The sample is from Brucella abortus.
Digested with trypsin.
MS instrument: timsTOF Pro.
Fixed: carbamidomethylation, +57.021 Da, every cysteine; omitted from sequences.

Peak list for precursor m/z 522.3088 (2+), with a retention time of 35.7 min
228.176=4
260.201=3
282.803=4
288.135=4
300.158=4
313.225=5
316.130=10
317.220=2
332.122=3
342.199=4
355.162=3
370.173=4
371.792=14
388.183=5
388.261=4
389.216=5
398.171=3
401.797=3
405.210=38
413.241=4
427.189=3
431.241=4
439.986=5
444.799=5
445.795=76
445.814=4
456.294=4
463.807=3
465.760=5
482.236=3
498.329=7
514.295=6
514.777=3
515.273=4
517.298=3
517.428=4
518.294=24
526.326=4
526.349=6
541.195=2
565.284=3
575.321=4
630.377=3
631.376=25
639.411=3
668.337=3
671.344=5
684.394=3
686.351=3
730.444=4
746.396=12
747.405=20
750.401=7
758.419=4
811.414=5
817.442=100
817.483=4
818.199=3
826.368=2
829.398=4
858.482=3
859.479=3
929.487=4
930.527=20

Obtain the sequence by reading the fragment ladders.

With m/z 522.3088 and charge 2+, the precursor has a neutral mass of 1042.603 Da.

y ladder, read from the C-terminal end, beginning with water plus a proton (19.018):
y ion 405.210: +386.192 = an unread stretch
y ion 518.294: +113.084 = L/I
y ion 631.376: +113.082 = L/I
y ion 746.396: +115.020 = D
y ion 817.442: +71.046 = A
y ion 930.527: +113.085 = L/I
Beyond the last y ion, up to the whole peptide (MH+): 113.08 = L/I

Here is the b series, read from the N-terminus and starting from a proton (1.007):
b ion 413.241: +412.234 = an unread stretch
b ion 526.326: +113.085 = L/I
b ion 639.411: +113.085 = L/I
What is left from the last b ion to MH+ less water: 386.19 = an unread stretch

Partial sequence: LLADLL<gap 386.192>. Leu and Ile weigh the same, so both are written L.

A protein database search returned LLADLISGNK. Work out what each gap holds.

SGNK accounts for the 386.192 gap (calc. 386.191).
Its calculated mass is 1042.602 Da, and the precursor gives 1042.603.

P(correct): 99%
Ions assigned:
- y8, 817.44
- y4, 405.21
- y6, 631.38
- y5, 518.29
- y9, 930.53
- y7, 746.40
- a5, 498.33
- y4-NH3, 388.18
- y9^2, 465.76
- internal-LAD, 300.16
- b4, 413.24
- b5, 526.33
- b6, 639.41